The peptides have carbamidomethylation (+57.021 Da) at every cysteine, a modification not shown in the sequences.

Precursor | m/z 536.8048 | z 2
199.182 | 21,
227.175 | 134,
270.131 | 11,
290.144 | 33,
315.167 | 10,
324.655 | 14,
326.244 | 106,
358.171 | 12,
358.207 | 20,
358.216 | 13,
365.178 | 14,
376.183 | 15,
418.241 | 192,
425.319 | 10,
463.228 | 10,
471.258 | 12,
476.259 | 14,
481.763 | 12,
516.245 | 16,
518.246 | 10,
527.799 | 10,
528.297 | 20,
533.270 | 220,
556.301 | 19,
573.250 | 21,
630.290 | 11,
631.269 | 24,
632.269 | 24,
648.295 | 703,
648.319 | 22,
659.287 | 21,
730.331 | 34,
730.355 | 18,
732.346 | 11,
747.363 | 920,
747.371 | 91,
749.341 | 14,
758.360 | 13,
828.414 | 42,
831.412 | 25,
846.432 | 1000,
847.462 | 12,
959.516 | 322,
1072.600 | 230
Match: LLVVDDKDR - 99%
Modifications: none
Elemental formula: C46H81N13O16
Error: +2.4 ppm
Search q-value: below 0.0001
Protein match: Inosine-5'-monophosphate dehydrogenase (guaB, Q577G1)
Species: Brucella abortus
Peak assignments: 199.182 = a2, 227.175 = b2, 290.144 = y2, 324.655 = y5++, 326.244 = b3, 365.178 = y6-H2O++, 418.241 = y3, 471.258 = y8-H2O++, 516.245 = y4-NH3, 527.799 = prec-H2O++, 533.270 = y4, 630.290 = y5-H2O, 631.269 = y5-NH3, 648.295 = y5, 730.331 = y6-NH3, 747.363 = y6, 828.414 = y7-H2O, 846.432 = y7, 959.516 = y8, 1072.600 = prec

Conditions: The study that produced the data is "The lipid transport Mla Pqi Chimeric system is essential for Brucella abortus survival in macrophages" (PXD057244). The sample analysed here came from Brucella abortus. Conditions of this sample: material: cell lysate; extract: Strep-tag affinity pull-down of MpcA (MagStrep XT beads). Protein digestion was performed with trypsin. The instrument used was timsTOF Pro.